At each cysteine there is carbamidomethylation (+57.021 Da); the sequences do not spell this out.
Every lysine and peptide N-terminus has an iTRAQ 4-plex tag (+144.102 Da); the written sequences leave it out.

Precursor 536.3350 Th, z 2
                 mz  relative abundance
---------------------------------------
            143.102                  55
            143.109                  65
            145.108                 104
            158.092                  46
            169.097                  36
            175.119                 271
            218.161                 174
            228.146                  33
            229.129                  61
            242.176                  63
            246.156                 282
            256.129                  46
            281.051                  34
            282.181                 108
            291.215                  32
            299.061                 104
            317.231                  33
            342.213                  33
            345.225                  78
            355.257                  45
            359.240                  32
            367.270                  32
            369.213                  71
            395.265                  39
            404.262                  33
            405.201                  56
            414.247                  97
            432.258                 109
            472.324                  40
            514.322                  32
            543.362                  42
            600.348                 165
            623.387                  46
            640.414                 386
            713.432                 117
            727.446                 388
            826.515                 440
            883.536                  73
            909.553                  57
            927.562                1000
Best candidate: TVSPALIAR, confident
Mods: only the fixed ones
Elemental formula: C45[13C]3H86N13[15N]O13
Backbone bonds with an ion: 8 of 8
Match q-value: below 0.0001
From protein: Cullin-associated NEDD8-dissociated protein 1 (Cand1, Q6ZQ38)
Organism: Mus musculus
Residues the ladder does not order: none
What each peak is: 175.119 y1; 359.240 y3; 472.324 y4; 543.362 y5; 640.414 y6; 727.446 y7; 246.156 b1; 345.225 b2; 432.258 b3; 600.348 b5; 713.432 b6; 826.515 b7; 158.092 y1-NH3; 228.146 y2-H2O; 229.129 y2-NH3; 342.213 y3-NH3; 623.387 y6-NH3; 414.247 b3-H2O; 218.161 a1; 317.231 a2; 404.262 a3; 169.097 internal-PA; 256.129 internal-SPA; 282.181 internal-PAL; 369.213 internal-SPAL; 395.265 internal-PALI; 145.108 tag ion

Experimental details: Sample origin: Mus musculus. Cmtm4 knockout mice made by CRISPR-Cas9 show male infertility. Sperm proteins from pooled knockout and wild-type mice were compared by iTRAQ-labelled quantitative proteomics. Recorded for this sample: material: sperm; itraq mix: Cmtm4 knockout and wild type. The protease used was trypsin. Source instrument: Q Exactive.